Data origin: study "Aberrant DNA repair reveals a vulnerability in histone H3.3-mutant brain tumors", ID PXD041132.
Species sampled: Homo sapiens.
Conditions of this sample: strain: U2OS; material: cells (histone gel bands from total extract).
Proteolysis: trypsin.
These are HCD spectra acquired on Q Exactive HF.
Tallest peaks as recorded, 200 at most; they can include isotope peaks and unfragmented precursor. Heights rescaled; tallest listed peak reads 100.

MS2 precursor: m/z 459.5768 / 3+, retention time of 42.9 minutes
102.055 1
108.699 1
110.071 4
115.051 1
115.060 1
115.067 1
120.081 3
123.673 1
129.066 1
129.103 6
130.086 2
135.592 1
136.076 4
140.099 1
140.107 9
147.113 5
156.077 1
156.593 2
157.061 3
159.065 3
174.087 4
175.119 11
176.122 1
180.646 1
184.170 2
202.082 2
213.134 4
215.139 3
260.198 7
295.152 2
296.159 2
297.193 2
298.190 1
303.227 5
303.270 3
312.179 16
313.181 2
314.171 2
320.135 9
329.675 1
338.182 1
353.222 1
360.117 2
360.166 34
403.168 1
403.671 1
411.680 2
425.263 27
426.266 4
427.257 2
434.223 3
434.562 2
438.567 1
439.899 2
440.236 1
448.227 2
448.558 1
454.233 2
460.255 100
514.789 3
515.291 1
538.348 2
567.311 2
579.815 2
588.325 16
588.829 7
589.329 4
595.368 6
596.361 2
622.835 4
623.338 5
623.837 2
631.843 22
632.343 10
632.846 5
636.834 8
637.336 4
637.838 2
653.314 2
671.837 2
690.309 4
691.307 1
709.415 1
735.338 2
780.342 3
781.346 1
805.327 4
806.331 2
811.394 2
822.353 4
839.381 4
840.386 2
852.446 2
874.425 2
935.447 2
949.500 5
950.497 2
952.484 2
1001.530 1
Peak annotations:
175.12	y1+
312.18	y2+
156.59	y2++
425.26	y3+
213.13	y3++
538.35	y4+
595.37	y5+
298.19	y5++
709.42	y6+
514.79	y8++
588.33	y9++
631.84	y10++
202.08	b2+
839.38	b7+
295.15	y2-NH3+
579.82	y9-NH3++
622.84	y10-H2O++
623.34	y10-NH3++
822.35	b7-NH3+
411.68	b7-NH3++
935.45	b8-NH3+
174.09	a2+
110.07	imm(H)
120.08	imm(F)
136.08	imm(Y)
176.12	y1+ iso1
313.18	y2+ iso1
426.27	y3+ iso1
515.29	y8++ iso1
588.83	y9++ iso1
589.33	y9++ iso2
623.84	y10-NH3++ iso1
632.34	y10++ iso1
632.85	y10++ iso2
840.39	b7+ iso1
Best match: NSFRYNGLIHR, probability 0.99
Modified residues: none | Formula: C61H93N21O16 | Precursor mass error: -1.7 ppm | Matched intensity: 40% | Protein: Large ribosomal subunit protein eL28 (RPL28, P46779) | Observed mass: 1375.709 Da